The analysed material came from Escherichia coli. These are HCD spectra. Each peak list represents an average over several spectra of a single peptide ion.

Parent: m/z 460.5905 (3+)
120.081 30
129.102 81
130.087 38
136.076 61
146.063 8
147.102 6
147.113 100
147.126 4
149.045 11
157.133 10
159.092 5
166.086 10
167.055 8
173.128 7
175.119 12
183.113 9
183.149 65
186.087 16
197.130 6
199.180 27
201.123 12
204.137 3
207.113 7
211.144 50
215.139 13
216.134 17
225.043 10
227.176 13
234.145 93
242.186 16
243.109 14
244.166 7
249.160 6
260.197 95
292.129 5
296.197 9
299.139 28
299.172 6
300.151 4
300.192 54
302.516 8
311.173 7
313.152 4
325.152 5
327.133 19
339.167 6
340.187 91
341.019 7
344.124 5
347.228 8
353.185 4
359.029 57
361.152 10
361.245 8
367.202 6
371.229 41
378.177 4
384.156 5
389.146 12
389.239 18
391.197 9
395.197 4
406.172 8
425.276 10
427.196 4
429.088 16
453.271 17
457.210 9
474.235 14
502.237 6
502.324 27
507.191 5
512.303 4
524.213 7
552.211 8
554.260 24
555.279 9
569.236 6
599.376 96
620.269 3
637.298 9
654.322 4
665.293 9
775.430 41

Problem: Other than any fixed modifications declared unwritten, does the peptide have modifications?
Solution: None.

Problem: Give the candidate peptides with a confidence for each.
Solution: YYLNAGVPIEIK (almost certain)

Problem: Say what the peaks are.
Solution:
ion	m/z
y_1	147.113
y_5	599.376
y_2	260.197
internal PIE	340.187
y_1-18	129.102
Imm-Y	136.076
y_5^2	300.192
y_3-18	371.229
y_1-17	130.087
a_2	299.139
y_4	502.324
b_4	554.260
b_2	327.133
y_3	389.239
internal PIEI	453.271
y_2-18	242.186
internal NAG	243.109
internal YLN	391.197
b_6-17	665.293
internal LNA	299.172

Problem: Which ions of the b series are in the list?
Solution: b2 and b4.

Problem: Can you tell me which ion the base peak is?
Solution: The ion y_1 gives the peak at m/z 147.113; it corresponds to the last residue (K), charge 1+.

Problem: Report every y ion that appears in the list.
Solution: y1, y2, y3, y4 and y5.

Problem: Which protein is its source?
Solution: Universal stress protein E (uspE, P0AAC0), residues 78 to 89.